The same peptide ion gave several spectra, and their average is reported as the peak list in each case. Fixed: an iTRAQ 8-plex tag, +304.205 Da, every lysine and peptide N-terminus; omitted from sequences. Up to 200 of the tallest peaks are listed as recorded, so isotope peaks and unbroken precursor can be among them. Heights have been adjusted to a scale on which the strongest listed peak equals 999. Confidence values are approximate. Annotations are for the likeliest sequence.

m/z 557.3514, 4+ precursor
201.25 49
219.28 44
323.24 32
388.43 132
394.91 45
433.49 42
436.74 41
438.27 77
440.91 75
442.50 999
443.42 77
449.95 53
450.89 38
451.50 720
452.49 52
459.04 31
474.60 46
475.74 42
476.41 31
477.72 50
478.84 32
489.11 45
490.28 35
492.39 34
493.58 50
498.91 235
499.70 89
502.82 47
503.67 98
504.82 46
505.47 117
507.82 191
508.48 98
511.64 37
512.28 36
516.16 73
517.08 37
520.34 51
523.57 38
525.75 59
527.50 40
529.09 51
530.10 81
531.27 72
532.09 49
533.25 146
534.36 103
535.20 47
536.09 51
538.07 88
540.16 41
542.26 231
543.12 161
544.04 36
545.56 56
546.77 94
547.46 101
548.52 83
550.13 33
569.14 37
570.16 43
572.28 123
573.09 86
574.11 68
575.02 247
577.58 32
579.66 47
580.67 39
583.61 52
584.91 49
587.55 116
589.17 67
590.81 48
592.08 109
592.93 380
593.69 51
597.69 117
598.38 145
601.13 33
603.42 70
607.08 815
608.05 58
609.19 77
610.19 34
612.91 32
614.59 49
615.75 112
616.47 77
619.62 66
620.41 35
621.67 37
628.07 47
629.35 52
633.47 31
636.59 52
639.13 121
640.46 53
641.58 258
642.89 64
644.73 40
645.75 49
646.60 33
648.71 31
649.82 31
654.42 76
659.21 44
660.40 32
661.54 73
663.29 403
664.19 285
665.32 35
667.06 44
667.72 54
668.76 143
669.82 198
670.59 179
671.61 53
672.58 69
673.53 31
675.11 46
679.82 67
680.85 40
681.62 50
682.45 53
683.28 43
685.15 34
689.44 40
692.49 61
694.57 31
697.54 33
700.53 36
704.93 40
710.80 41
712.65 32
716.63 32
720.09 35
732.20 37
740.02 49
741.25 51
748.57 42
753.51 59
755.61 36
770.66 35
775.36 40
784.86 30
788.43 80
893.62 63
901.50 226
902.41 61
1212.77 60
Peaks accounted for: 442.50 b6-H2O++ or y2++, 607.08 b9-H2O++ or y5++, 451.50 y1 or b6++, 663.29 y6++ or b10-H2O++, 575.02 y10+++, 498.91 b7-H2O++ or y3++, 901.50 b6, 507.82 b7++, 572.28 b8++, 505.47 b2, 902.41 b6 13C
Best candidate: SLPEGLLESIKK 99%
Calculated mass: 2225.3763 Da
Cleavages seen: 4 of 11
Protein match: Isocitrate dehydrogenase [NAD] regulatory subunit 2, mitochondrial (IDH2, P93032)
Location: 80-91
Protein's organism: Arabidopsis thaliana

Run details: Organism of origin: Arabidopsis thaliana. Fragmentation was done with CID. MS2 resolution: low (0.5 m/z tolerance).